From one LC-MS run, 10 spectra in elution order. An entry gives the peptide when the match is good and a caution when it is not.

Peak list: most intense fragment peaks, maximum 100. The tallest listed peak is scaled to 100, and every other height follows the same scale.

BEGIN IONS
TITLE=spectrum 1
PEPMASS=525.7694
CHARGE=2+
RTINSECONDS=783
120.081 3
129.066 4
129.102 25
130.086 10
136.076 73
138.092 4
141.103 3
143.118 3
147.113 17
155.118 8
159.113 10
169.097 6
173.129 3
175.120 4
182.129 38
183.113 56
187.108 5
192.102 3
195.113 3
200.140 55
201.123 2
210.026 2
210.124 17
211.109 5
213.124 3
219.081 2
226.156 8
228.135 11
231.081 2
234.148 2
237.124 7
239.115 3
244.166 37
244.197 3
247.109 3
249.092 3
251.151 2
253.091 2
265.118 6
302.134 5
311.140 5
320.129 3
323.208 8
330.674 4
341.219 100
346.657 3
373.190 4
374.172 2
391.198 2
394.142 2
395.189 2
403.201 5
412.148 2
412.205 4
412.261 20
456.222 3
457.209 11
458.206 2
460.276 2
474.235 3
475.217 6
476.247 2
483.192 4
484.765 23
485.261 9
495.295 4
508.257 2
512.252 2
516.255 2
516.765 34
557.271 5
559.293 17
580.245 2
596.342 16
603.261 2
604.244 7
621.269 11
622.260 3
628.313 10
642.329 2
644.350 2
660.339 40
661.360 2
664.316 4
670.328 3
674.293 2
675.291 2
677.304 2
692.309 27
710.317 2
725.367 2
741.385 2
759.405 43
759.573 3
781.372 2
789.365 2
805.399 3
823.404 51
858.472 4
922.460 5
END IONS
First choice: QVYTM[Oxidation]APPK
ID confidence: 99%
Molecular formula: C47H75N11O14S | Specificity: one end was not made by the enzyme
Assigned peaks: 129.102 is y1-H2O, 130.086 is y1-NH3, 136.076 is immonium Y, 141.103 is int(AP-CO), 147.113 is y1, 169.097 is int(AP), 195.113 is int(PP), 200.140 is a2, 210.124 is b2-H2O, 211.109 is b2-NH3, 219.081 is int(M[Oxidation]A), 226.156 is y2-H2O, 228.135 is b2, 231.081 is int(TM[Oxidation]-H2O), 237.124 is int(YT-CO), 244.166 is y2, 247.109 is int(YT-H2O), 249.092 is int(TM[Oxidation]), 265.118 is int(YT), 320.129 is int(TM[Oxidation]A), 323.208 is y3-H2O, 330.674 is y6 2+, 341.219 is y3, 373.190 is b3-H2O, 374.172 is b3-NH3, 391.198 is b3, 403.201 is y7-H2O 2+, 412.205 is y7 2+, 412.261 is y4, 474.235 is b4-H2O, 475.217 is b4-NH3, 483.192 is int(YTM[Oxidation]A), 495.295 is y5-CH4SO, 516.765 is precursor-H2O 2+, 559.293 is y5, 596.342 is y6-CH4SO, 621.269 is b5-H2O, 622.260 is b5-NH3, 642.329 is y6-H2O, 660.339 is y6, 692.309 is b6-H2O, 710.317 is b6, 759.405 is y7-CH4SO, 789.365 is b7-H2O, 805.399 is y7-H2O, 823.404 is y7, 858.472 is y8-CH4SO

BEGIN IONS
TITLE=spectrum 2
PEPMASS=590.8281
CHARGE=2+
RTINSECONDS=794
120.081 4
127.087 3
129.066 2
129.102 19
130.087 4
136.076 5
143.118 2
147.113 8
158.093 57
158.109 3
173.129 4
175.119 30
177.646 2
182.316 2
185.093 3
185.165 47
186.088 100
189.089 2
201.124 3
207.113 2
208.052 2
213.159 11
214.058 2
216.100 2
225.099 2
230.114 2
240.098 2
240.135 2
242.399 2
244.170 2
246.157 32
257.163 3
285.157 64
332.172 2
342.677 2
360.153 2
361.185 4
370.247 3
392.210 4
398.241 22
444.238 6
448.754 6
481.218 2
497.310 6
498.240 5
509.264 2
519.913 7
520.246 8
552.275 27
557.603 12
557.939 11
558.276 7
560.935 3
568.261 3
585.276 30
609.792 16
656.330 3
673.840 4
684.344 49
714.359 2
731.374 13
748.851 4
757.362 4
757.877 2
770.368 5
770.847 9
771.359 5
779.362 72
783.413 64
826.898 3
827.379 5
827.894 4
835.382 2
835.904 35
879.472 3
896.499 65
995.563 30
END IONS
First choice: [Carbamidomethyl]-GAVIVVSHDAR
ID confidence: 65%
Assigned peaks: 158.093 is a2, 175.119 is y1, 185.165 is int(VI-CO), 186.088 is b2, 213.159 is int(VI), 225.099 is int(SH), 246.157 is y2, 257.163 is a3, 285.157 is b3, 342.677 is y6 2+, 361.185 is y3, 370.247 is a4, 392.210 is y7 2+, 398.241 is b4, 448.754 is y8 2+, 481.218 is y4-NH3, 497.310 is b5, 498.240 is y4, 585.276 is y5, 684.344 is y6, 783.413 is y7, 879.472 is y8-NH3, 896.499 is y8, 995.563 is y9

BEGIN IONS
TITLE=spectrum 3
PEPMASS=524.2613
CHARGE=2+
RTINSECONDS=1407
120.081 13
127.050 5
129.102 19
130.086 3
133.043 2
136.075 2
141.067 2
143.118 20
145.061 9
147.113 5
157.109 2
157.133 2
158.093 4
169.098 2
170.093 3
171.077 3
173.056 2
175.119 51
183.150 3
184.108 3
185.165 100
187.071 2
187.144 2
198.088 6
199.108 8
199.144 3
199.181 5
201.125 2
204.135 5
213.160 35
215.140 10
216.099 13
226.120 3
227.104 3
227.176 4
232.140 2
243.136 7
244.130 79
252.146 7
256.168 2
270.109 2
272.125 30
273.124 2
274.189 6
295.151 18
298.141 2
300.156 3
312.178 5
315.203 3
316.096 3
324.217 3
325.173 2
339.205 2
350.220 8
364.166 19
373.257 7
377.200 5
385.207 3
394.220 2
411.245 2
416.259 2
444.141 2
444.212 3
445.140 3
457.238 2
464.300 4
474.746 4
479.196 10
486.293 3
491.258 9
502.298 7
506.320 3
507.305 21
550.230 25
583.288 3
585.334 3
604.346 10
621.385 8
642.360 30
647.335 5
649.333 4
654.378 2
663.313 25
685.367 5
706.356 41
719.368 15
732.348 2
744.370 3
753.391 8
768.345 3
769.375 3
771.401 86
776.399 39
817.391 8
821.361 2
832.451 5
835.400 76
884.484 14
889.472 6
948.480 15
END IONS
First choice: [Carbamidomethyl]-DVIIADC[Carbamidomethyl]GK
ID confidence: 65%
Other candidates: D[Carbamidomethyl]VIIADC[Carbamidomethyl]GK (prob. 20%)
Localization is not certain.
Assigned peaks under the best match: 129.102 is y1-H2O, 130.086 is y1-NH3, 133.043 is immonium C(cam), 145.061 is a1, 147.113 is y1, 173.056 is b1, 204.135 is y2, 244.130 is a2, 272.125 is b2, 300.156 is int(IAD), 364.166 is y3, 385.207 is b3, 479.196 is y4, 550.230 is y5, 663.313 is y6, 776.399 is y7

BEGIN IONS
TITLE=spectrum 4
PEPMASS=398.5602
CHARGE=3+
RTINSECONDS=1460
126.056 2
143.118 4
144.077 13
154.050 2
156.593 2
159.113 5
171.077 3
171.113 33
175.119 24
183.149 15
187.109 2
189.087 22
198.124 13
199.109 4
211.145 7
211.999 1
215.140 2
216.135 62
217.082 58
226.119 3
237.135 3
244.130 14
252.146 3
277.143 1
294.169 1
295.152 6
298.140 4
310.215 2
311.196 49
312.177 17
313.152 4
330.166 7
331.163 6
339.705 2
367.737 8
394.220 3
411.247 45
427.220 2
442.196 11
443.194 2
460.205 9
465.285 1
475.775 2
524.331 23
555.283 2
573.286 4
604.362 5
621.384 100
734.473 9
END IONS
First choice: [Carbamidomethyl]-SVSELPIVHR
ID confidence: 70%
Assigned peaks: 156.593 is y2 2+, 159.113 is int(VS-CO), 175.119 is y1, 183.149 is int(LP-CO), 187.109 is int(VS), 189.087 is int(SE-CO), 211.145 is int(LP), 216.135 is a2, 217.082 is int(SE), 226.119 is b2-H2O, 237.135 is int(VH), 244.130 is b2, 294.169 is y2-H2O, 295.152 is y2-NH3, 310.215 is int(PIV), 311.196 is y5 2+, 312.177 is y2, 313.152 is b3-H2O, 330.166 is int(SEL), 331.163 is b3, 367.737 is y6 2+, 394.220 is y3-NH3, 411.247 is y3, 427.220 is int(SELP), 442.196 is b4-H2O, 460.205 is b4, 475.775 is y8 2+, 524.331 is y4, 555.283 is b5-H2O, 573.286 is b5, 604.362 is y5-NH3, 621.384 is y5, 734.473 is y6

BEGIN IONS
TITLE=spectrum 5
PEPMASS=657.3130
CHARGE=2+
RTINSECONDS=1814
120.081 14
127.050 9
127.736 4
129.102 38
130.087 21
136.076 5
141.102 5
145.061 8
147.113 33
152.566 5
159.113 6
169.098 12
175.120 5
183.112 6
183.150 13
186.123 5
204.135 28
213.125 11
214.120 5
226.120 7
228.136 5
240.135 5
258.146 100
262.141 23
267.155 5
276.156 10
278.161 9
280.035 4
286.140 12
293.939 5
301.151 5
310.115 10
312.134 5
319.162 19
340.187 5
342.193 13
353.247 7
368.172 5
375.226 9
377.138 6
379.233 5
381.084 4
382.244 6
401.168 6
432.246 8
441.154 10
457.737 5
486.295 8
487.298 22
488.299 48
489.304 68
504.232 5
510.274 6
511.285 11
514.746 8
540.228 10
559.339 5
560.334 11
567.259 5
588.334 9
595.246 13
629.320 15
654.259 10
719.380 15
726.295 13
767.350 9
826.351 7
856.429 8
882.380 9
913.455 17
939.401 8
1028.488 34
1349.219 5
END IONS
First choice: [Carbamidomethyl]-DIDGHMVNLDK
ID confidence: 65%
Other candidates: D[Carbamidomethyl]IDGHMVNLDK (prob. 5%)
Localization is not certain.
Assigned peaks under the best match: 129.102 is y1-H2O, 130.087 is y1-NH3, 145.061 is a1, 147.113 is y1, 258.146 is a2, 262.141 is y2, 286.140 is b2, 310.115 is int(DGH), 375.226 is y3, 401.168 is b3, 441.154 is int(DGHM), 514.746 is y9 2+, 588.334 is y5, 595.246 is b5, 719.380 is y6, 726.295 is b6, 856.429 is y7, 913.455 is y8, 939.401 is b8, 1028.488 is y9

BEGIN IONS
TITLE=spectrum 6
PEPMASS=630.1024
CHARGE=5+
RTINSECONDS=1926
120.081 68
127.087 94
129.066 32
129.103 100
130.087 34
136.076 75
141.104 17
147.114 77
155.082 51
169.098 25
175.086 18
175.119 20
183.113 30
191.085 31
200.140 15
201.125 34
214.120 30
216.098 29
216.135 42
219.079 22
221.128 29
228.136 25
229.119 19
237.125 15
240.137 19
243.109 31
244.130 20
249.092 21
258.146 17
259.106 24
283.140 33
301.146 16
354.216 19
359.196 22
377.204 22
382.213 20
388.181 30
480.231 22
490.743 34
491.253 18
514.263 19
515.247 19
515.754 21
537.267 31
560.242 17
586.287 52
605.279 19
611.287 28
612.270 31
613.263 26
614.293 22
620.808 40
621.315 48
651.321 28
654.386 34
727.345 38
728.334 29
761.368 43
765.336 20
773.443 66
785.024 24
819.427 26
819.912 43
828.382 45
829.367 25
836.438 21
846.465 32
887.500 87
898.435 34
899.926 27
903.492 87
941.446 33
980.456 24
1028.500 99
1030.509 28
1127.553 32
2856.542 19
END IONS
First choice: KEKWQQGNTFTC[Carbamidomethyl]SVLHEGLHN[Deamidated]HHTEK
ID confidence: 80%
Assigned peaks: 120.081 is immonium F, 129.103 is y1-H2O, 130.087 is y1-NH3, 147.114 is y1, 240.137 is b2-H2O, 258.146 is b2, 359.196 is y3-H2O, 377.204 is y3, 491.253 is b8-H2O 2+, 514.263 is y4, 537.267 is y9 2+, 651.321 is y5, 819.912 is y14 2+, 899.926 is y15 2+, 941.446 is y16-H2O 2+, 1028.500 is b17-H2O 2+

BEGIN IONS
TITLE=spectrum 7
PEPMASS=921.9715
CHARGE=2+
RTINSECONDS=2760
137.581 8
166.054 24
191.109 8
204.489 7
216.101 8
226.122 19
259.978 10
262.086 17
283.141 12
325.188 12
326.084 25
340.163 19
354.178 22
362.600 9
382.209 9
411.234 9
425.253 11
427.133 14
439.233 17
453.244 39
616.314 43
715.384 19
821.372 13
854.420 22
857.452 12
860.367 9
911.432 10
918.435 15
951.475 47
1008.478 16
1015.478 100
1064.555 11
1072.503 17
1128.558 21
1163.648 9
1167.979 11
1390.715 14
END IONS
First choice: [Carbamidomethyl]-APQVYVLPPPAEEM[Oxidation]TK
ID confidence: 70%
Assigned peaks: 226.122 is b2, 325.188 is int(PQV), 354.178 is b3, 425.253 is a4, 453.244 is b4, 616.314 is b5, 715.384 is b6, 821.372 is y7, 918.435 is y8, 1015.478 is y9, 1128.558 is y10, 1390.715 is y12

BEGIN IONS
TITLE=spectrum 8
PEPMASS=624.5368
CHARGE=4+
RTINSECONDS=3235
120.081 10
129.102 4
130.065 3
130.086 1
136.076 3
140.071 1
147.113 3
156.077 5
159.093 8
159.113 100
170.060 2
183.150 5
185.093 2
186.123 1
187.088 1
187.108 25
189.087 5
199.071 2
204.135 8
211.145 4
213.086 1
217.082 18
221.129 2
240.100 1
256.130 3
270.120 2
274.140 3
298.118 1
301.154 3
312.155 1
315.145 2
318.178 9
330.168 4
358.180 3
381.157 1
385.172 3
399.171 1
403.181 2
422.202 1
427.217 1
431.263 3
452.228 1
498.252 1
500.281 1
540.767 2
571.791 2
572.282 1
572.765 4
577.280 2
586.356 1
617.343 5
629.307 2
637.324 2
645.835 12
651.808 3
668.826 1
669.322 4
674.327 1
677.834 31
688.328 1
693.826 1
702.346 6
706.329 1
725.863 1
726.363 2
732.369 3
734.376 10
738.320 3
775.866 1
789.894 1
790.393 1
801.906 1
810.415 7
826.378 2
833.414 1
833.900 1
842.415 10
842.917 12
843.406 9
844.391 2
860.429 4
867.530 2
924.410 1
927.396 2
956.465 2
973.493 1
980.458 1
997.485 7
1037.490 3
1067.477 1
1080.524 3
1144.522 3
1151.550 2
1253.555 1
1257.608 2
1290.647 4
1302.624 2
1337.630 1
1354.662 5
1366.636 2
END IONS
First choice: ETWQQGNTFTC[Carbamidomethyl]SVLHEGLHNH
ID confidence: 90%
Molecular formula: C107H155N33O35S | Specificity: one end was not made by the enzyme
Assigned peaks: 120.081 is immonium F, 156.077 is y1, 159.093 is immonium W, 213.086 is b2-H2O, 270.120 is y2, 399.171 is b3-H2O, 422.202 is y7 2+, 571.791 is y10 2+, 577.280 is y5, 651.808 is y11 2+, 688.328 is y6-H2O, 693.826 is y12-NH3 2+, 706.329 is y6, 775.866 is y13 2+, 826.378 is y14 2+, 927.396 is b8-H2O, 956.465 is y8, 1302.624 is y11

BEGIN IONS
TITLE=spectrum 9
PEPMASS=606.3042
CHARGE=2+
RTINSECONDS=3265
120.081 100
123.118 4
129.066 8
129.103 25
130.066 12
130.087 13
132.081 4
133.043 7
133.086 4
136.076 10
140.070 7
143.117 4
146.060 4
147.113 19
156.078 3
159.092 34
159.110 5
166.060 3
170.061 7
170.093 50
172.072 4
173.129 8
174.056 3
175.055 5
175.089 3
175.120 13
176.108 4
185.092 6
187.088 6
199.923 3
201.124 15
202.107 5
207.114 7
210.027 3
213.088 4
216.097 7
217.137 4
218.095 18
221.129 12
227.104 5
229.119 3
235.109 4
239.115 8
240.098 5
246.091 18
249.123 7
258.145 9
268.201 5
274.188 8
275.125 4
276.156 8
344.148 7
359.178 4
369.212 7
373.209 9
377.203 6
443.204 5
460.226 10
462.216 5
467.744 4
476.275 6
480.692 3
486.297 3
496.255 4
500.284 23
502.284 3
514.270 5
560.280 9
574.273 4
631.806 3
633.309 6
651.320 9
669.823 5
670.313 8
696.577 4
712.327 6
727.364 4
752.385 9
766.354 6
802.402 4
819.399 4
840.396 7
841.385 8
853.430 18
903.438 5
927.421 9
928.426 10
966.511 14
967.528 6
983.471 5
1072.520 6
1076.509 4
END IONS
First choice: [Carbamidomethyl]-GMITFESIEK
ID confidence: 70%
Assigned peaks: 120.081 is immonium F, 129.103 is y1-H2O, 130.087 is y1-NH3, 147.113 is y1, 218.095 is a2, 246.091 is b2, 258.145 is y2-H2O, 276.156 is y2, 359.178 is b3, 460.226 is b4, 476.275 is y4, 752.385 is y6, 853.430 is y7, 966.511 is y8

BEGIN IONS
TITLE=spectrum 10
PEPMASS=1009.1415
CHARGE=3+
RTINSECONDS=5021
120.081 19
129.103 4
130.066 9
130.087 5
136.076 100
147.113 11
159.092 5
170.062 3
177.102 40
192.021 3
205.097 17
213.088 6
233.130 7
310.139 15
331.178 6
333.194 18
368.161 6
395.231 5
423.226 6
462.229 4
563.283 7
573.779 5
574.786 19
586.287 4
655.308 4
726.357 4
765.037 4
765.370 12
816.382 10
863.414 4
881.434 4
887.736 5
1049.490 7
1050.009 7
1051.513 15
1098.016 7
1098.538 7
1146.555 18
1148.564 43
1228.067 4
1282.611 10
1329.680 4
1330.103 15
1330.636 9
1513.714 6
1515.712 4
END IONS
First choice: MTQSQVSITC[Carbamidomethyl]M[Oxidation]VKGFYPPDIYTEWK
ID confidence: 55%
Other candidates: M[Oxidation]TQSQVSITC[Carbamidomethyl]MVKGFYPPDIYTEWK (prob. 35%)
Localization is not certain.
Assigned peaks under the best match: 120.081 is immonium F, 129.103 is y1-H2O, 130.087 is y1-NH3, 136.076 is immonium Y, 147.113 is y1, 159.092 is immonium W, 205.097 is a2, 213.088 is int(PD), 310.139 is int(PPD), 333.194 is y2, 368.161 is int(GFY), 423.226 is int(PPDI), 462.229 is y3, 563.283 is y4, 574.786 is y9 2+, 586.287 is int(PPDIY), 726.357 is y5, 1051.513 is y8, 1148.564 is y9, 1282.611 is b22 2+, 1515.712 is y12

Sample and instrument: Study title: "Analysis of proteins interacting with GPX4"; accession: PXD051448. The sample analysed here came from Homo sapiens. Sample details: strain: A375; material: cell lysate; genotype: overexpression of Flag-GPX4; extract: anti-Flag immunoprecipitation. The peptides result from digestion with trypsin. Instrument used: LTQ Orbitrap. Fragmentation used: HCD.